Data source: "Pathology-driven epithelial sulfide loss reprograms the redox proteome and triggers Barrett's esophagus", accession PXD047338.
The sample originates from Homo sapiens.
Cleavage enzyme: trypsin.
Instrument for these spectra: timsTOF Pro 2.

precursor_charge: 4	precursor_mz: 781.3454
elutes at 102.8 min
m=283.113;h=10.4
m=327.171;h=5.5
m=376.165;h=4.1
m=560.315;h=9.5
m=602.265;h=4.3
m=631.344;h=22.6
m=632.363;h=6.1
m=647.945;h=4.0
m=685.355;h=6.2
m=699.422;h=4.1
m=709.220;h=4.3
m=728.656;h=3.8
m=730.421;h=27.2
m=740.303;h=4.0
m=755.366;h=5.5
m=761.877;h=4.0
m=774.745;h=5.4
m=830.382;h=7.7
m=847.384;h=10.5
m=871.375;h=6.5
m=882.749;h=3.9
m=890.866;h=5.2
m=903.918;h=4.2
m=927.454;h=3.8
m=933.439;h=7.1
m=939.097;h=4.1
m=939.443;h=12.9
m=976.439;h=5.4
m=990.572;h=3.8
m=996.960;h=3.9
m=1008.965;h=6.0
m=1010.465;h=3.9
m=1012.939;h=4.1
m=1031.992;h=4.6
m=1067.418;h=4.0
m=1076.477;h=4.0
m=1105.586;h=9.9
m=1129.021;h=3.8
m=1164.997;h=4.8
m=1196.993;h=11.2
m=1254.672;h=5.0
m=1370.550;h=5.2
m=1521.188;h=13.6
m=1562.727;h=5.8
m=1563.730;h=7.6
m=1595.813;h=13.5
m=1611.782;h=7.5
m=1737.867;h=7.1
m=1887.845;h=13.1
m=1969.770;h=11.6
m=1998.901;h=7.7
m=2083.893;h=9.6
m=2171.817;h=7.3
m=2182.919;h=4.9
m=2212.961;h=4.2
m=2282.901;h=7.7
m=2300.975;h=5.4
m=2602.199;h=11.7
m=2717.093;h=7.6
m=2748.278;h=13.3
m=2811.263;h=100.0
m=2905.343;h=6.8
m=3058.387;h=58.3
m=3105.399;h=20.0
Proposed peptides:
- M(ox)YPIDFEKDDDSNFHM(ox)DFIVAASNLR (prob. 0.90)
Formula: C137H200N34O46S2 | Calculated mass: 3121.3797 Da | Explained intensity: 20% | Protein match: Ubiquitin-like modifier-activating enzyme 1 (UBA1, P22314) | Protein positions: 844-869 | Precursor neutral mass: 3121.352 Da | Order taken from the database: M1-I4, D5-D11, S12-M16, F18-I19, A22-R26
Fragment annotation: 283.113 (a2) | 560.315 (y5) | 631.344 (y6) | 730.421 (y7) | 990.572 (y9) | 1105.586 (y10) | 1196.993 (b19++) | 1737.867 (y15) | 2602.199 (y22) | 2748.278 (y24-CH4SO)